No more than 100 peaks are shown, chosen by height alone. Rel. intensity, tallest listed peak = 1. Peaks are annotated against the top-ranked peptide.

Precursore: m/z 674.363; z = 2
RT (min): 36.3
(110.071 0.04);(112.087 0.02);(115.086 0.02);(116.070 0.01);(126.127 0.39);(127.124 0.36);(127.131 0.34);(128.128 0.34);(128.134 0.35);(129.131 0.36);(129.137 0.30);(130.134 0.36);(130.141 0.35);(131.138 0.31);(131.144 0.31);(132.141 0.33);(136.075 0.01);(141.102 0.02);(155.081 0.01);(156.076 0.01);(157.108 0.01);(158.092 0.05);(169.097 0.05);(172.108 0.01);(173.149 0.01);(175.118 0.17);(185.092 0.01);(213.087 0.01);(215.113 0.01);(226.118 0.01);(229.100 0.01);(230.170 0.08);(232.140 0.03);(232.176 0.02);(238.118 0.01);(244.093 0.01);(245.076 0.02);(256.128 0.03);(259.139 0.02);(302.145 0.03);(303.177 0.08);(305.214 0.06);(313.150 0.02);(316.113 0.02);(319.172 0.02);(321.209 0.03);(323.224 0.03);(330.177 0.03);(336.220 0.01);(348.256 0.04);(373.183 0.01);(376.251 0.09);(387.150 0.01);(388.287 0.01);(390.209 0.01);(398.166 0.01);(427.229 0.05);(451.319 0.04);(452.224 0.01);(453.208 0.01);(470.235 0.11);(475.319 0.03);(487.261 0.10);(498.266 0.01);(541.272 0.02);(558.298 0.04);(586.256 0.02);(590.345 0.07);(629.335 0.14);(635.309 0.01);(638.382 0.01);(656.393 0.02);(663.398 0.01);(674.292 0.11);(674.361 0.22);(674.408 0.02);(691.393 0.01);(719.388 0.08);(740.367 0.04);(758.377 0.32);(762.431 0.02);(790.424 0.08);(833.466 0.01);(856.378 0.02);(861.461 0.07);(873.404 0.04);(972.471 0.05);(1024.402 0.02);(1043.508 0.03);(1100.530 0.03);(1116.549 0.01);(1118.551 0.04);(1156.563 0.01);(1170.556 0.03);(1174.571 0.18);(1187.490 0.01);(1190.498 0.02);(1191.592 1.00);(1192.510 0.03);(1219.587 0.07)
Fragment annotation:
175.118	y1 +R
232.140	y2 +G
319.172	y3 +S
390.209	y4 +A
487.261	y5 +P
558.298	y6 +A
629.335	y7 +A
758.377	y8 +E
873.404	y9 +D
972.471	y10 +V
376.251	b1 +(+304.21)-A
475.319	b2 +V
590.345	b3 +D
719.388	b4 +E
790.424	b5 +A
861.461	b6 +A
157.108	y1-H2O
158.092	y1-NH3
215.113	y2-NH3
302.145	y3-NH3
373.183	y4-NH3
470.235	y5-NH3
541.272	y6-NH3
740.367	y8-H2O
856.378	y9-NH3
348.256	a1
691.393	a4
762.431	a5
833.466	a6
674.361	prec++
141.102	internal AP-CO
169.097	internal AP
238.118	internal PAS-H2O
245.076	internal DE
256.128	internal PAS
313.150	internal PASG
316.113	internal DEA
387.150	internal DEAA
112.087	Imm-R-NH3
305.214	intact tag
126.127	tag reporter
127.124	tag reporter
127.131	tag reporter
128.128	tag reporter
128.134	tag reporter
129.131	tag reporter
129.137	tag reporter
130.134	tag reporter
130.141	tag reporter
131.138	tag reporter
131.144	tag reporter
132.141	tag reporter
Assignment: (+304.21)-AVDEAAPASGR
Certainty: secure
Mods: a TMTpro tag on the N-terminus | Theoretical neutral mass: 1346.7115 Da | Share of listed intensity explained: 73% | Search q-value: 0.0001 | From protein: Wilms tumor protein 1-interacting protein (Wtip, Q7TQJ8) | Measured neutral mass: 1346.711 Da | Residues the ladder does not order: none

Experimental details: The sample was taken from Mus musculus. Conditions of this sample: material: chondrocytes; extract: total protein (unenriched); fraction: 11. Protease used: trypsin. Source instrument: Orbitrap Fusion Lumos.